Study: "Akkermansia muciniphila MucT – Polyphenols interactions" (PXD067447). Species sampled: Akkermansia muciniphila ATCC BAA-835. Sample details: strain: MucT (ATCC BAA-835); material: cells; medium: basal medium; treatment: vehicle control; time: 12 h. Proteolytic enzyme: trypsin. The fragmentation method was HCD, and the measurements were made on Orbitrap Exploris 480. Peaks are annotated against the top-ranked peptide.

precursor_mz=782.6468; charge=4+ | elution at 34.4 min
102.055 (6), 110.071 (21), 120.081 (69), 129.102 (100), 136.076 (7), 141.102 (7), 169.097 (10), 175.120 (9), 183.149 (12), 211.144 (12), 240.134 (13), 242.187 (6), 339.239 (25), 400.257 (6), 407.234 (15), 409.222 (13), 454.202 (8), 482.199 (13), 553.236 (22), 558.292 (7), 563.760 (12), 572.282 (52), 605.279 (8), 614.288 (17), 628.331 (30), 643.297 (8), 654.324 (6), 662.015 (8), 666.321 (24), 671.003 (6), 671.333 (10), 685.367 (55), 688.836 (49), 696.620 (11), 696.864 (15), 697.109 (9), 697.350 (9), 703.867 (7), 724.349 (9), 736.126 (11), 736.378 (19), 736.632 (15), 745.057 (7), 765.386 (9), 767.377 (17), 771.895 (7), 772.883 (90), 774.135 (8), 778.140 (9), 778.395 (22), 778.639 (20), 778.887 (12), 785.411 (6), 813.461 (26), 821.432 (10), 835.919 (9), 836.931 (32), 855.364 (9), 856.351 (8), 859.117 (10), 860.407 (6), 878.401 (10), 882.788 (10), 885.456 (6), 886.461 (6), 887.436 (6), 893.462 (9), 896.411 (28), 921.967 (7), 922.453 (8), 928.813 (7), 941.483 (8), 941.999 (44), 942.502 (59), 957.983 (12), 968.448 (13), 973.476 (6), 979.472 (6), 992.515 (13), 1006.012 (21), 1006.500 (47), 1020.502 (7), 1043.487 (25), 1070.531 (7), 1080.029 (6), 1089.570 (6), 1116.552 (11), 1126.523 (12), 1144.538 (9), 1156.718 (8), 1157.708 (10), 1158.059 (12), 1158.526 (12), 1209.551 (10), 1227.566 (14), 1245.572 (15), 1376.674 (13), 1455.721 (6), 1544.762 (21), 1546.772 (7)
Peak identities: 175.120 -> y1 | 409.222 -> y3 | 572.282 -> y4 | 685.367 -> y5 | 813.461 -> y6 | 407.234 -> y6++ | 942.502 -> y7 | 1089.570 -> y8 | 1376.674 -> y11 | 688.836 -> y11++ | 724.349 -> y12++ | 1544.762 -> y13 | 772.883 -> y13++ | 836.931 -> y14++ | 558.292 -> y14+++ | 893.462 -> y15++ | 941.999 -> y16++ | 628.331 -> y16+++ | 992.515 -> y17++ | 662.015 -> y17+++ | 821.432 -> y21+++ | 859.117 -> y22+++ | 882.788 -> y23+++ | 736.126 -> y26++++ | 482.199 -> b5 | 553.236 -> b6 | 666.321 -> b7 | 767.377 -> b8 | 896.411 -> b9 | 1043.487 -> b10 | 1144.538 -> b11 | 1245.572 -> b12 | 1455.721 -> b14 | 1158.059 -> b22++ | 878.401 -> b9-H2O | 1126.523 -> b11-H2O | 563.760 -> b11-H2O++ | 1227.566 -> b12-H2O | 614.288 -> b12-H2O++ | 454.202 -> a5 | 778.140 -> prec-H2O++++ | 778.395 -> prec-NH3++++ | 141.102 -> internal PA-CO | 169.097 -> internal PA | 183.149 -> internal PL-CO | 211.144 -> internal PL | 242.187 -> internal LK | 339.239 -> internal PLK | 102.055 -> immonium E | 110.071 -> immonium H | 120.081 -> immonium F | 136.076 -> immonium Y | 736.378 -> y26++++ iso1 | 736.632 -> y26++++ iso2 | 778.639 -> prec-NH3++++ iso1 | 778.887 -> prec-NH3++++ iso2
Proposed peptides:
1) ADGTHAITEFTTPLKPAPCSFEKIYFSR [99%]
Mods: none; Formula: C143H215N35O42S; Calculated monoisotopic mass: 3126.5485 Da; Explained intensity: 69%; Protein: Glutamine amidotransferase class-II (Amuc_0458, B2UNI4); Residues: 302-329; Protein's organism: Akkermansia muciniphila